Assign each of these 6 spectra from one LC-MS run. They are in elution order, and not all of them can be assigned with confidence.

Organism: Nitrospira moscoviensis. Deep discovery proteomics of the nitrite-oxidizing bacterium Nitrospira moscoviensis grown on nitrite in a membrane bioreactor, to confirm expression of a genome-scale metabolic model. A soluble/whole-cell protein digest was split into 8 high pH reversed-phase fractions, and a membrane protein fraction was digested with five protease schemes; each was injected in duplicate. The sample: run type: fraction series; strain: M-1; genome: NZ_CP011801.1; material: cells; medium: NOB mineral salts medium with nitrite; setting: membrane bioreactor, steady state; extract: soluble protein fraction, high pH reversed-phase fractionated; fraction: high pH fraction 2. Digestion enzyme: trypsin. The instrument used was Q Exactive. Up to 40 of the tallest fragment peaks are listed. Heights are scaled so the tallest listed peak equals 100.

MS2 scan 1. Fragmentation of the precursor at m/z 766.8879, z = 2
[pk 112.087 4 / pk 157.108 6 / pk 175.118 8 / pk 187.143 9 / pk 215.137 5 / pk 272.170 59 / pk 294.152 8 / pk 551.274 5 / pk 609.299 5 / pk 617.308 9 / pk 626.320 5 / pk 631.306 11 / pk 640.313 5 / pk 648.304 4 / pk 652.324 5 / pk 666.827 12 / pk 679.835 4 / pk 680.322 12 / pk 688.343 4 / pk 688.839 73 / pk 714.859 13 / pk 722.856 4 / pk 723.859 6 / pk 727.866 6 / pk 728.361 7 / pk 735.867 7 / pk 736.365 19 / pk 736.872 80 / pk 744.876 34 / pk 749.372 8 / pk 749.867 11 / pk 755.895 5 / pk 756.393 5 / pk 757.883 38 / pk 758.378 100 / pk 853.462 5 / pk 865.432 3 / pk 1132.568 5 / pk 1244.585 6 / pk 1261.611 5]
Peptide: TLTVNEARPQEPR + a sodium ion in place of a proton (+21.982 Da) (site open) 90%
Measured neutral mass: 1531.761 Da
Assignments: y1 (175.118); y2 (272.170); y5 (626.320); y7 (853.462); y10²⁺ (609.299); b2 (215.137); b6 (680.322); b10 (1132.568); b11 (1261.611); b11²⁺ (631.306); b12²⁺ (679.835); y1-H2O (157.108); b11-NH3 (1244.585); a2 (187.143); a6 (652.324); parent-H2O²⁺ (757.883); parent-NH3²⁺ (758.378); imm(R-NH3) (112.087)

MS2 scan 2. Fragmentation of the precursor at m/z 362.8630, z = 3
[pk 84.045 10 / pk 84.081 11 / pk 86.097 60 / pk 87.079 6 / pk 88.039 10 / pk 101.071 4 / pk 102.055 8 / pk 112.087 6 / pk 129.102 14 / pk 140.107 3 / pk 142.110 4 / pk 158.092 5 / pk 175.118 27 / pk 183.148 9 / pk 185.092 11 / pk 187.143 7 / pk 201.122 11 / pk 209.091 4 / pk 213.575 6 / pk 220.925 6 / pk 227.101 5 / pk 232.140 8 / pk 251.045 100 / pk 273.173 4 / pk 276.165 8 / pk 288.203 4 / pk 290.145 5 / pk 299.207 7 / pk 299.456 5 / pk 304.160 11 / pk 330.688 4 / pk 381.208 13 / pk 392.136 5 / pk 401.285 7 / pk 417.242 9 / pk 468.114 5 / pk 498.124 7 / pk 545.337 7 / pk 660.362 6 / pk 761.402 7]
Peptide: DPITDKIER 99%
Mods: none
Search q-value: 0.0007
Source protein: Putative Murein hydrolase EnvC (NITMOv2_3559, A0A0K2GG90)
Location: 26-34
Taxon: Nitrospira moscoviensis
Measured neutral mass: 1085.567 Da
Assignments: y1 (175.118); y2 (304.160); y3 (417.242); y4 (545.337); y4²⁺ (273.173); y5 (660.362); y5²⁺ (330.688); y6 (761.402); y6²⁺ (381.208); y1-NH3 (158.092); a1 (88.039); a2 (185.092); imm(E-H2O) (84.045); imm(K-NH3) (84.081); imm(L/I) (86.097); imm(E) (102.055); imm(R-NH3) (112.087)

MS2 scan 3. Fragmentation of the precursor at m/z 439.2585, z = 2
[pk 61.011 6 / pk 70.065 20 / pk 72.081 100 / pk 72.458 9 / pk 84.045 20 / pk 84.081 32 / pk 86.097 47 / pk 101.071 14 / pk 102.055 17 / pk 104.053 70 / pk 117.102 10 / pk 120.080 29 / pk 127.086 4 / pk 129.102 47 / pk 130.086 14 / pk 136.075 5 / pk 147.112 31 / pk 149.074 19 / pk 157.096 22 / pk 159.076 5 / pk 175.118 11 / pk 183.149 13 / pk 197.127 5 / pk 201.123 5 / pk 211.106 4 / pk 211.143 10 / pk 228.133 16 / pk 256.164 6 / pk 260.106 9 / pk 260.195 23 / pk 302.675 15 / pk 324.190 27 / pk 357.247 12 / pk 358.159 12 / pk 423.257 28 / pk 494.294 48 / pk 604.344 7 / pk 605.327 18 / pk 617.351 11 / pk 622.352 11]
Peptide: K[Formyl]AVQYLK 45%; [Formyl]-KAVQYLK 40%
Source protein: Squalene--hopene cyclase (shc, A0A0K2G895)
Location: 119-125
Taxon: Nitrospira moscoviensis
Measured neutral mass: 876.502 Da
Assignments for the leading candidate: y1 (147.112); y2 (260.195); y3 (423.257); b2 (228.133); y1-NH3 (130.086); b2-NH3 (211.106); a1 (129.102); imm(V) (72.081); imm(Q-NH3) (84.045); imm(K-NH3) (84.081); imm(L/I) (86.097); imm(Q) (101.071); imm(Y) (136.075)

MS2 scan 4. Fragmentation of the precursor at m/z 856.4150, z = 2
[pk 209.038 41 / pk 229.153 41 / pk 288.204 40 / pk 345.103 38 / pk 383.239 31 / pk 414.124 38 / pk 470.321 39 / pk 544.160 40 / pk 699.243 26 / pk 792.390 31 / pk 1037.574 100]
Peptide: DDNSELPLASQSAHVK selected as M+1 60%; anything else 40%
Measured neutral mass: 1710.815 Da (M+1 peak)
Assignments: y3 (383.239); y10 (1037.574); b3 (345.103); y2-NH3 (229.153); b4-H2O (414.124); b5-NH3 (544.160)

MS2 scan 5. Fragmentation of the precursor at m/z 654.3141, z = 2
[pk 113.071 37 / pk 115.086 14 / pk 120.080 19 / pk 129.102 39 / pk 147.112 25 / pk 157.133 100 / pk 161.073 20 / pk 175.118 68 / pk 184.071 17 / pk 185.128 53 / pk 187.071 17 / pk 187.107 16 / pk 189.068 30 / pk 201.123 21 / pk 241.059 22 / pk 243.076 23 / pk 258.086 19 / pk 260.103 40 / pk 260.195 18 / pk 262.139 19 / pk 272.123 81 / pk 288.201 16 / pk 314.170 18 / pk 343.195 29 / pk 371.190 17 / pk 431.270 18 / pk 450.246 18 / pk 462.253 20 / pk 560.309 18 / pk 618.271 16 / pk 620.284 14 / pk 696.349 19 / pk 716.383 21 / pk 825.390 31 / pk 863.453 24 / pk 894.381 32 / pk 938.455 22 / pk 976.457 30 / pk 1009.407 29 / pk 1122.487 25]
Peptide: AILDGEEEGFAR selected as M+1 75%; anything else 25%
Measured neutral mass: 1306.614 Da (M+1 peak)
Assignments: y1 (175.118); y4 (450.246); y8 (894.381); y9 (1009.407); y10 (1122.487); b2 (185.128); a2 (157.133); imm(F) (120.080)

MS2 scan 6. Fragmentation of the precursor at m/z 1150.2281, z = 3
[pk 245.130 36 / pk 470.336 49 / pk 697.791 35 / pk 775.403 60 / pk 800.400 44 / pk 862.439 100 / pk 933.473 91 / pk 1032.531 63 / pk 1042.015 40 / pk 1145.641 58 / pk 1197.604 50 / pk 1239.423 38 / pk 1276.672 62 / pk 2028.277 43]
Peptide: HSIYWLNGLIDTENTDADIMIVASGTAVSQGR selected as M+1 55%; anything else 45%
Measured neutral mass: 3447.662 Da (M+1 peak)
Assignments: y8 (775.403); y9 (862.439); y10 (933.473); y11 (1032.531); y12 (1145.641); y13 (1276.672); b6 (800.400); IM internal (245.130)